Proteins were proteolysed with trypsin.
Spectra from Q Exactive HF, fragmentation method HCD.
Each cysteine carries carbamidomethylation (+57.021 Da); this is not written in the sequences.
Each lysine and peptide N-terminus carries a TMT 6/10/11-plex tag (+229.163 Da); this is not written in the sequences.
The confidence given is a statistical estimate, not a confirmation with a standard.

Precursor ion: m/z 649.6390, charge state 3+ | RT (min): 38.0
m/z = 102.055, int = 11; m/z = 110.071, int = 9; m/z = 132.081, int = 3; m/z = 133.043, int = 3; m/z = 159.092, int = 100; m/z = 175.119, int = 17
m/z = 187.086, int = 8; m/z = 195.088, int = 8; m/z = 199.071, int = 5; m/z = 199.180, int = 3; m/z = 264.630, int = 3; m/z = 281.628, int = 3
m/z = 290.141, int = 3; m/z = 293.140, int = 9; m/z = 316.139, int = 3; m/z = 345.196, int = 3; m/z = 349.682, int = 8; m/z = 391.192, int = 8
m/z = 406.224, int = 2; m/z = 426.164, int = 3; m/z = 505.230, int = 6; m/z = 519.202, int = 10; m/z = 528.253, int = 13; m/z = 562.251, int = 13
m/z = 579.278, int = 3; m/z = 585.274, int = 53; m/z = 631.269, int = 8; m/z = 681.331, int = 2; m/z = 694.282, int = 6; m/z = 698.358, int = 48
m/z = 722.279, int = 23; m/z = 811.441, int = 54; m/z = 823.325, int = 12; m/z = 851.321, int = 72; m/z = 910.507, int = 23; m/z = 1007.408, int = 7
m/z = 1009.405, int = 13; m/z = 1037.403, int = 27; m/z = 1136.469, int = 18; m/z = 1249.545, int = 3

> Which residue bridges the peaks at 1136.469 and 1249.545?
The residue mass of leucine or isoleucine (L/I) is 113.084, which matches the gap of 113.076.

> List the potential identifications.
DCGCEWVILGHSER [99%]

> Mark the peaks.
102.055: immonium E
110.071: immonium H
133.043: immonium C(cam)
159.092: immonium W
175.119: y1
195.088: int GH
264.630: y4 2+
293.140: y5 2+
345.196: b1
349.682: y6 2+
391.192: y3
406.224: y7 2+
505.230: b2
528.253: y4
562.251: b3
585.274: y5
681.331: y6-NH3
694.282: a4
698.358: y6
722.279: b4
811.441: y7
823.325: a5
851.321: b5
910.507: y8
1009.405: a6
1037.403: b6
1136.469: b7
1249.545: b8